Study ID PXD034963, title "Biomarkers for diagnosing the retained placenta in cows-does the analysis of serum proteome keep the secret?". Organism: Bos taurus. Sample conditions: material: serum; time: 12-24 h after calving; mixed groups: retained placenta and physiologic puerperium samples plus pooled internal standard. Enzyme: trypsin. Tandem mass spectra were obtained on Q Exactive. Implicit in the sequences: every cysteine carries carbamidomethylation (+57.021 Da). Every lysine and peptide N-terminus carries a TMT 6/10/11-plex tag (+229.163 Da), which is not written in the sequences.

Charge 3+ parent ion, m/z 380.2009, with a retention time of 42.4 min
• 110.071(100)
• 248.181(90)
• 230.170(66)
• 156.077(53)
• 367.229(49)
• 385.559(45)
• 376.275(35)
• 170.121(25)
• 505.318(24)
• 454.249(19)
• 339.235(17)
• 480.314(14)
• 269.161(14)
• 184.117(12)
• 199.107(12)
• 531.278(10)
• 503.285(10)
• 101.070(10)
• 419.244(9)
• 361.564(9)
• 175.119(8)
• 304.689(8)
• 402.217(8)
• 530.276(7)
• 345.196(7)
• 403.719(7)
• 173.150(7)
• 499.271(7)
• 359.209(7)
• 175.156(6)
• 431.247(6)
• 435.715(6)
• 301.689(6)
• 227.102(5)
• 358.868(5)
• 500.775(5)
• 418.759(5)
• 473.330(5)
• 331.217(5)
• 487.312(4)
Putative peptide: HLQM(ox)DIH, probability 0.98
PTMs: oxidation on M4; Formula: C46[13C]4H80N13[15N]O14S; Calculated monoisotopic mass: 1137.5804 Da; Explained intensity: 47%; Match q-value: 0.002; Termini: one end was not made by the enzyme
Matched peaks: 156.08 y1, 269.16 y2, 367.23 b1, 184.12 b1^2, 480.31 b2, 304.69 b3^2, 435.72 b5^2, 339.24 a1, 358.87 precursor-64^3, 101.07 immonium Q, 110.07 immonium H, 230.17 cleaved tag